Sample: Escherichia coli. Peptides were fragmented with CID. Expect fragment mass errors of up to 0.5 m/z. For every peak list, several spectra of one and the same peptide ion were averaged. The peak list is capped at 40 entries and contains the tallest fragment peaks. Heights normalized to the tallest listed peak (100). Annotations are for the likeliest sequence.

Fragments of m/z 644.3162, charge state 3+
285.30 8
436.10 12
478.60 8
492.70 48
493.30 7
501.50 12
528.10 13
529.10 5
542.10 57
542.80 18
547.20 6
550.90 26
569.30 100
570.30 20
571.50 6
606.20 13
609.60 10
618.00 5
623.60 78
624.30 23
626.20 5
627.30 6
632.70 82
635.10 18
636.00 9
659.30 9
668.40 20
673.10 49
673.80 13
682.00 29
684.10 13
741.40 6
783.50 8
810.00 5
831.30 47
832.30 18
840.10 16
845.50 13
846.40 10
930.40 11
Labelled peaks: y4+ 569.30, b11++ 632.70, b12-H2O++ 673.10, y6+ 831.30, b12++ 682.00, b10++ 550.90, y4+ M+1 570.30, y5+ 668.40, y6+ M+1 832.30, y14++ 845.50, y11++ 684.10, b9++ 501.50, y7+ 930.40, y4++ or a3+ 285.30, b5-H2O+ 547.20, y13++ 810.00
Peptide call: QLAHDGHELVYVPC(cam)HR, 99%
Mods: carbamidomethylation on C14
Formula: C84H127N27O24S
Calculated monoisotopic mass: 1929.9268 Da
Intensity explained: 53%
Protein match: Glycerol-3-phosphate acyltransferase (plsB, P0A7A7)
Residues the ladder does not order: Q1-L2, H4-D5, G6-L9, P13-R16